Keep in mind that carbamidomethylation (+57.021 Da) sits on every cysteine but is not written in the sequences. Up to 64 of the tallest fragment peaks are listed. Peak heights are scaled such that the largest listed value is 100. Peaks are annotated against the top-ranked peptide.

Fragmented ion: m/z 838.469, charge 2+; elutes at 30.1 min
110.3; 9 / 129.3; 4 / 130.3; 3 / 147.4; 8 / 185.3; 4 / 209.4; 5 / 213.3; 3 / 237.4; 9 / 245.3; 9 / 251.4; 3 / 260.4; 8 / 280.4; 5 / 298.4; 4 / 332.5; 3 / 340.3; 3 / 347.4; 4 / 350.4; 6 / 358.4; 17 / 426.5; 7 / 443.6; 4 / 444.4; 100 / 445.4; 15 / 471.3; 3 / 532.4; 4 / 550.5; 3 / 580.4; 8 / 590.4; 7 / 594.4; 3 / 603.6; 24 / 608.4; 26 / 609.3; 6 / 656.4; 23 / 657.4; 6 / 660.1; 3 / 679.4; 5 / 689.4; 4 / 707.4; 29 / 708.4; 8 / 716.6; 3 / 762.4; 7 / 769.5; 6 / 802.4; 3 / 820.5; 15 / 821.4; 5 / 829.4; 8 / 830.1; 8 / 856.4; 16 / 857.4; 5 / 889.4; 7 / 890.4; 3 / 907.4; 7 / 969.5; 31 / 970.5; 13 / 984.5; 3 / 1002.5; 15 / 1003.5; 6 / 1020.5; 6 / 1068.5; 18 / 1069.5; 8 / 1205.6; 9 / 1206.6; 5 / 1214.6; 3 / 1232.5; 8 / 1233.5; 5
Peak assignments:
147.4 → y1
347.4 → y3
444.4 → y4
656.4 → y6
769.5 → y7
856.4 → y8
969.5 → y9
1068.5 → y10
1205.6 → y11
603.6 → y11++
660.1 → y12++
716.6 → y13++
245.3 → b2
358.4 → b3
471.3 → b4
608.4 → b5
707.4 → b6
820.5 → b7
907.4 → b8
1020.5 → b9
1232.5 → b11
340.3 → b3-H2O
590.4 → b5-H2O
689.4 → b6-H2O
802.4 → b7-H2O
889.4 → b8-H2O
1002.5 → b9-H2O
1214.6 → b11-H2O
580.4 → a5
679.4 → a6
110.3 → imm. H
445.4 → y4 13C
609.3 → b5 13C
657.4 → y6 13C
708.4 → b6 13C
821.4 → b7 13C
857.4 → y8 13C
890.4 → b8-H2O 13C
970.5 → y9 13C
1003.5 → b9-H2O 13C
1069.5 → y10 13C
1206.6 → y11 13C
1233.5 → b11 13C
Interpretation: EDLIHVLSLPDPSIK
Estimated confidence: 0.99
Formula: C76H126N18O24
Calculated monoisotopic mass: 1674.9192 Da
Share of listed intensity explained: 83%
Protein match: Eukaryotic initiation factor 4B (eIF4B, Q7PLL3)
Residues: 132-146
Organism: Drosophila melanogaster
Measured neutral mass: 1674.923 Da
Order not shown by the fragments: E1-D2, P10-D11, S13-I14

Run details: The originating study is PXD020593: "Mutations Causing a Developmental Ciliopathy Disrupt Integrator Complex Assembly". The study's record names Drosophila melanogaster and Homo sapiens. The sample: strain: S2. Digestion of the proteins employed trypsin. Mass spectrometer used: Orbitrap Fusion. MS2 resolution: low (0.5 m/z tolerance).